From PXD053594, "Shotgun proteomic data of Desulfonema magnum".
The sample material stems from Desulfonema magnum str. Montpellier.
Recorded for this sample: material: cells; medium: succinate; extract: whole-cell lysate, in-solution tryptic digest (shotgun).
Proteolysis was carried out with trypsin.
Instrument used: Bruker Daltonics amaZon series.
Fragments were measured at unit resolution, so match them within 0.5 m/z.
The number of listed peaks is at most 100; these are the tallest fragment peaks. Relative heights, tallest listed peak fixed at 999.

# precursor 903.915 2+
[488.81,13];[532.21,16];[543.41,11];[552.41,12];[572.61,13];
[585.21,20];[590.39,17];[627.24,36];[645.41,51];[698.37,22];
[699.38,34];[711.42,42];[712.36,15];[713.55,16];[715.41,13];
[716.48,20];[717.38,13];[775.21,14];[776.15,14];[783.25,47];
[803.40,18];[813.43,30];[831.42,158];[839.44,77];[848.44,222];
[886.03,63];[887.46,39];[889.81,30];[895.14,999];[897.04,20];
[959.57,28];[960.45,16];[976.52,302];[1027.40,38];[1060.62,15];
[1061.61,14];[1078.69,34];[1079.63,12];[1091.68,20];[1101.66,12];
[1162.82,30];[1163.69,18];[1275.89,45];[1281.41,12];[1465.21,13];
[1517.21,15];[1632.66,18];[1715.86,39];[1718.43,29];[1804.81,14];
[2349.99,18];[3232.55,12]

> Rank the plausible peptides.
EIC[Carbamidomethyl]EIADKHC[Carbamidomethyl]GGYVR
Probability: 99%

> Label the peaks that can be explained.
b5-H2O	627.24
b5	645.41
b6-H2O	698.37
b6-NH3	699.38
y6	711.42
y6 iso1	712.36
b6	716.48
y13++	783.25
b7-H2O	813.43
b7	831.42
y14++	839.44
y7	848.44
p-H2O++	895.14
y8	976.52
b9-H2O	1078.69
y10	1162.82
y10 iso1	1163.69
y11	1275.89

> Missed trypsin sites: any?
1 missed: after K8.

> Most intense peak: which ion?
Assignment for m/z 895.14: p-H2O++, i.e. the whole peptide after loss of water.

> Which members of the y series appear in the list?
y6, y7, y8, y10, y11, y13 and y14.

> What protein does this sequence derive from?
Sulfite reductase, dissimilatory-type, subunit beta (dsrB, A0A975GSN7), residues 80 to 94.